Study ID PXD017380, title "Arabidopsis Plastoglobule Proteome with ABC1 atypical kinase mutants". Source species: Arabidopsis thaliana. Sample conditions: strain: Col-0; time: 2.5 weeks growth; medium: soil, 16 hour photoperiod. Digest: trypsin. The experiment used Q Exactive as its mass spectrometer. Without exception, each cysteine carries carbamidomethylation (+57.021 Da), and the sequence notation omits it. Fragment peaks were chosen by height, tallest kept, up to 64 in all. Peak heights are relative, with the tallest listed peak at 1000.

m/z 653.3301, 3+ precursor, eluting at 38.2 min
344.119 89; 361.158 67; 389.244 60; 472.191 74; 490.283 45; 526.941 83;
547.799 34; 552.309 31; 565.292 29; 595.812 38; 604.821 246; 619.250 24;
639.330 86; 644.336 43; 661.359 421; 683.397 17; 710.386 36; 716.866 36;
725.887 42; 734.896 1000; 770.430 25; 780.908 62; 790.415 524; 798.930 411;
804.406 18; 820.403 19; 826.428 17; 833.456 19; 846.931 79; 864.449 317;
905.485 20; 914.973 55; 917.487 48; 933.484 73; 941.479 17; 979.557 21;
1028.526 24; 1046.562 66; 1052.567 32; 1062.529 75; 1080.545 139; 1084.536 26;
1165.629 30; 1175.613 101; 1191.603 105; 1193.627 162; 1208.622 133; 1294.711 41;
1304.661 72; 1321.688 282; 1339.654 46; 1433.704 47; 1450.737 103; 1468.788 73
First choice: ETMQFLNDRLASYLEK
How sure: 99%
Mods: none | Molecular formula: C86H136N22O28S | Calculated mass: 1956.9615 Da | Precursor error: +3.5 ppm | Matched intensity: 73% | Bonds covered: 12 of 15 | Order taken from the database: R9-L10, L14-K16
Matched peaks: 361.158 int TMQ; 389.244 y3; 472.191 b4-H2O; 490.283 y8^2; 547.799 y9^2; 552.309 y4; 595.812 y10-H2O^2; 604.821 y10^2; 619.250 b5-H2O; 639.330 y5; 661.359 y11^2; 710.386 y6; 725.887 y12-H2O^2; 734.896 y12^2; 790.415 y13-NH3^2; 798.930 y13^2; 864.449 y14^2; 914.973 y15^2; 979.557 y8; 1191.603 y10-NH3; 1208.622 y10; 1304.661 y11-NH3; 1321.688 y11; 1468.788 y12